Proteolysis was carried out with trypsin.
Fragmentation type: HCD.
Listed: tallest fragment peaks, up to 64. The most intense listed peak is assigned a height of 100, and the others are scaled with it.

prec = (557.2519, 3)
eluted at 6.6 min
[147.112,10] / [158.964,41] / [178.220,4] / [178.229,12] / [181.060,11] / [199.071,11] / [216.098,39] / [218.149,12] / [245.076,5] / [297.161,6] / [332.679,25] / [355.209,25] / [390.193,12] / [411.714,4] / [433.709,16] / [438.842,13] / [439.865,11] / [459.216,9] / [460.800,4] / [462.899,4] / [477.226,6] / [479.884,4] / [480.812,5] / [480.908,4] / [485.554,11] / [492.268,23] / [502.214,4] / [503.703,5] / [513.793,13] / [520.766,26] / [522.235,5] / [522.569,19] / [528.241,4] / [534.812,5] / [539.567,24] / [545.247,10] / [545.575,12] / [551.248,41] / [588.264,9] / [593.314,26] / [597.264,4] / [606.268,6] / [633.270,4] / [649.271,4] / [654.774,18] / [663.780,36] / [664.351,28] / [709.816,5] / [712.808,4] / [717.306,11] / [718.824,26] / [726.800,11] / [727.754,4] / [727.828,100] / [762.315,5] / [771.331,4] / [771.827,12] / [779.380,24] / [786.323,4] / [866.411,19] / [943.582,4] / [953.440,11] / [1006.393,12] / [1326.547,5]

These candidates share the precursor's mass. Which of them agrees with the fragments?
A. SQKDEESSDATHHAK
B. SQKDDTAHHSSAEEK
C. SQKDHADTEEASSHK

A, which is SQKDEESSDATHHAK. Matches among the b and y ions: 26 for A, 9 for B and 9 for C.

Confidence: 99%
Peak assignments:
mz,ion
147.112,y1
199.071,b2-NH3
216.098,b2
218.149,y2
245.076,internal DE
297.161,y5^2+
332.679,y6^2+
355.209,y3
390.193,y7^2+
433.709,y8^2+
459.216,b4
477.226,y9^2+
485.554,y13^3+
492.268,y4
502.214,internal KDEE
503.703,b9^2+
528.241,y14^3+
551.248,parent-H2O^3+
588.264,b5
593.314,y5
597.264,y11-H2O^2+
606.268,y11^2+
649.271,b12-H2O^2+
654.774,y12-H2O^2+
663.780,y12^2+
664.351,y6
717.306,b6
718.824,y13-H2O^2+
726.800,b13^2+
727.828,y13^2+
762.315,b14^2+
779.380,y7
786.323,b7-H2O
866.411,y8
953.440,y9
1006.393,b9
1326.547,y12